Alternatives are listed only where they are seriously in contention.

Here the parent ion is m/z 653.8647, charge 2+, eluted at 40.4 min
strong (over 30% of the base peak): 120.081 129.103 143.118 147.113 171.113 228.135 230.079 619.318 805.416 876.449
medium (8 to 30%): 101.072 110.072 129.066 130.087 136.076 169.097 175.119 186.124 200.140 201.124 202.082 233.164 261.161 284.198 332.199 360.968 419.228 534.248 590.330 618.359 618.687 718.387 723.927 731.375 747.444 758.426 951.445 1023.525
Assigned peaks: {"175.12": "y1 +R", "619.32": "y6", "718.39": "y7 +V", "805.42": "y8 +S", "876.45": "y9 +A", "1023.53": "y10 +F", "171.11": "b2 +AV", "284.20": "b3 +L", "143.12": "a2", "332.20": "internal LFA", "419.23": "internal LFAS", "101.07": "imm Q", "120.08": "imm F"}
Best candidate: AVLFASVGTTGQR - 0.99
Mods: none; Theoretical neutral mass: 1305.7041 Da; Matched intensity: 40%; Backbone bonds with an ion: 7 of 12; From protein: Putative aldehyde dehydrogenase family 7 member A1 homolog (DDB_G0276821, P83401); Residues: 287-299; Organism: Dictyostelium discoideum; Measured neutral mass: 1305.715 Da; Stretches of unproven order: A1-V2, G8-Q12

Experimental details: Taxon: Dictyostelium discoideum. enzyme=trypsin. Spectra were recorded on Q Exactive using HCD fragmentation.